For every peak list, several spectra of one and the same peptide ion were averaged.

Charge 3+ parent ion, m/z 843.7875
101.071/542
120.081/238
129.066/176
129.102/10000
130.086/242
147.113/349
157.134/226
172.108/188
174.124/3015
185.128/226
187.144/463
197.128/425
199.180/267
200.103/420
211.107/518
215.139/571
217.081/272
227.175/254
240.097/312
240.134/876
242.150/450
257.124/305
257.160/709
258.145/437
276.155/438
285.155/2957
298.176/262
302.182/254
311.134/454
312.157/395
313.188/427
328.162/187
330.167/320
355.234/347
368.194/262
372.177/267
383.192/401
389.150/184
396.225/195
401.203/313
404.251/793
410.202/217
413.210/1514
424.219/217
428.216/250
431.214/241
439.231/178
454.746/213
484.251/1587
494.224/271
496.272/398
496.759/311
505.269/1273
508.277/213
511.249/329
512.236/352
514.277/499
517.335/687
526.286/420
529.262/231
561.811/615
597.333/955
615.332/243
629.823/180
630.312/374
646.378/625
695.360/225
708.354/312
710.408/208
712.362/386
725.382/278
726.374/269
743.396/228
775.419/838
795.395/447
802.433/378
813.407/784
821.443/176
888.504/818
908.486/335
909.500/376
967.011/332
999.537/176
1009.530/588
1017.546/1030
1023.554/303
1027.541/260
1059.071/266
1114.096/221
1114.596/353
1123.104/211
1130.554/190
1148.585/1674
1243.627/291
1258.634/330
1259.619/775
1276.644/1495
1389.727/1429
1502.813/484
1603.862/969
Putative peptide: (cam)-VQQAIDTITLLQMEIEELKEK, 99%
Mods: carbamidomethylation on the N-terminus | Elemental formula: C110H189N27O38S | Matched intensity: 75% | Cleavages seen: 19 of 20 | Protein match: Cell division protein ZapB (zapB, P0AF36) | Protein positions: 15-35 | Residues the ladder does not order: V1-Q2
Fragment matches:
y1 +K	147.113
y2 +E	276.155
y3 +K	404.251
y4 +L	517.335
y5 +E	646.378
y6 +E	775.419
y7 +I	888.504
y8 +E	1017.546
y9 +M	1148.585
y10 +Q	1276.644
y11 +L	1389.727
y12 +L	1502.813
y13 +T	1603.862
y13(2+)	802.433
y15(2+) +TI	909.500
y16(2+) +D	967.011
y17(2+) +I	1023.554
y18(2+) +A	1059.071
y19(2+) +Q	1123.104
b2 +(cam)-VQ	285.155
b3 +Q	413.210
b4 +A	484.251
b5 +I	597.333
b6 +D	712.362
b7 +T	813.407
b9 +IT	1027.541
y1-NH3	130.086
y2-H2O	258.145
y8-H2O	999.537
y10-H2O	1258.634
y10-NH3	1259.619
y10-H2O(2+)	629.823
y10-NH3(2+)	630.312
y12-NH3(2+)	743.396
y19-H2O(2+)	1114.096
y19-NH3(2+)	1114.596
b7-H2O	795.395
b8-H2O	908.486
b9-H2O	1009.530
a1	129.102
a2	257.160
internal AI-CO	157.134
internal QA-CO	172.108
internal AI	185.128
internal TI-CO	187.144
internal TI-H2O	197.128
internal LL-CO	199.180
internal QA	200.103
internal TI	215.139
internal DT	217.081
internal LL	227.175
internal LQ	242.150
internal QQ	257.124
internal IDT-H2O	312.157
internal QAI	313.188
internal QQA	328.162
internal IDT	330.167
internal LLQ	355.234
internal EIE	372.177
internal QME	389.150
internal AIDT	401.203
internal QAID	428.216
internal DTIT	431.214
imm. Q	101.071

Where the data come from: Sample source (organism): Escherichia coli. Frag. method: HCD.